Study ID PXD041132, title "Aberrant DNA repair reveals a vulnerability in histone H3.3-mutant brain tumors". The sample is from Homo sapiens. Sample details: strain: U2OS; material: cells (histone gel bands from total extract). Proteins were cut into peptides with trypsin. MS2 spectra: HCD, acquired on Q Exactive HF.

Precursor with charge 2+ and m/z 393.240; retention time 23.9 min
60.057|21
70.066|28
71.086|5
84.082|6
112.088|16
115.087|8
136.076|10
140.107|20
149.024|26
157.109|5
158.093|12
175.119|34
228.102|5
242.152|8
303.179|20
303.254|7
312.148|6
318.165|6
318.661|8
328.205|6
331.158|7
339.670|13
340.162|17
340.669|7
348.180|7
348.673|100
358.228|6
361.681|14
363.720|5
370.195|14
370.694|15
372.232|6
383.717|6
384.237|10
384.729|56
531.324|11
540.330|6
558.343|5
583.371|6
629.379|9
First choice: RAAK[+56.0262]GAR
Est. probability: 85%
Not ruled out: another sequence or form [15%]
Mods: propionylation on K4 | Elemental formula: C32H60N14O9 | Calculated mass: 784.4668 Da | Share of listed intensity explained: 32% | Backbone bonds with an ion: 5 of 6 | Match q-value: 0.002 | Source protein: Voltage-gated monoatomic cation channel TMEM109 (TMEM109, Q9BVC6) | Neutral mass: 784.465 Da | Order taken from the database: A3-K4
Fragment matches:
175.119 y1
303.179 y3
558.343 y5
629.379 y6
242.152 b4++
540.330 b5
157.109 y1-H2O
158.093 y1-NH3
384.237 prec-H2O++
384.729 prec-NH3++
112.088 R-NH3 immonium